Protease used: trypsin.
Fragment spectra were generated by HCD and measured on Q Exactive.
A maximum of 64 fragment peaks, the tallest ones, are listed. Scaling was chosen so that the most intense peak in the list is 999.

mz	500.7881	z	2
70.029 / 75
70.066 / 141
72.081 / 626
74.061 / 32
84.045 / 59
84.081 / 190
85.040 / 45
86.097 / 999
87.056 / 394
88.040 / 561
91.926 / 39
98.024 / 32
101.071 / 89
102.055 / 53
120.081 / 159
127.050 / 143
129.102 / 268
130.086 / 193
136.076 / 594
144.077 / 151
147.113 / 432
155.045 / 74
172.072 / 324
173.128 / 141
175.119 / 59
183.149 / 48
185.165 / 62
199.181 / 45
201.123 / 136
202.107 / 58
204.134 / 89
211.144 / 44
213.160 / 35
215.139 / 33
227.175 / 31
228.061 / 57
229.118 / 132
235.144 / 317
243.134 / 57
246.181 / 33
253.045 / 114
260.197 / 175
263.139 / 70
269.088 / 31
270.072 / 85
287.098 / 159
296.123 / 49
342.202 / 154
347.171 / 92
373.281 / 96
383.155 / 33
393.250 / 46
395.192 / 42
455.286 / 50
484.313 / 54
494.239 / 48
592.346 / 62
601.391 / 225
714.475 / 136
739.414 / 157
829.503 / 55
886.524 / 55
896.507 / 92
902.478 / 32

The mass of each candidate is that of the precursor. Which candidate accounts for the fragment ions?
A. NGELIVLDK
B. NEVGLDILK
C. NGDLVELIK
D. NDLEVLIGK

The answer is C.

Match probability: 99%
Matched peaks: 72.081 (immonium V), 84.045 (immonium E-H2O), 84.081 (immonium K-NH3), 86.097 (immonium L/I), 87.056 (a1), 88.040 (immonium D), 102.055 (immonium E), 129.102 (y1-H2O), 130.086 (y1-NH3), 144.077 (a2), 147.113 (y1), 155.045 (b2-NH3), 172.072 (b2), 185.165 (LV-CO internal), 199.181 (LI-CO internal), 201.123 (DL-CO internal), 213.160 (LV internal), 215.139 (EL-CO internal), 227.175 (LI internal), 229.118 (DL internal), 243.134 (EL internal), 260.197 (y2), 269.088 (b3-H2O), 270.072 (b3-NH3), 287.098 (b3), 342.202 (LVE internal), 373.281 (y3), 383.155 (b4-NH3), 455.286 (LVEL internal), 484.313 (y4-H2O), 601.391 (y5), 714.475 (y6), 829.503 (y7), 886.524 (y8)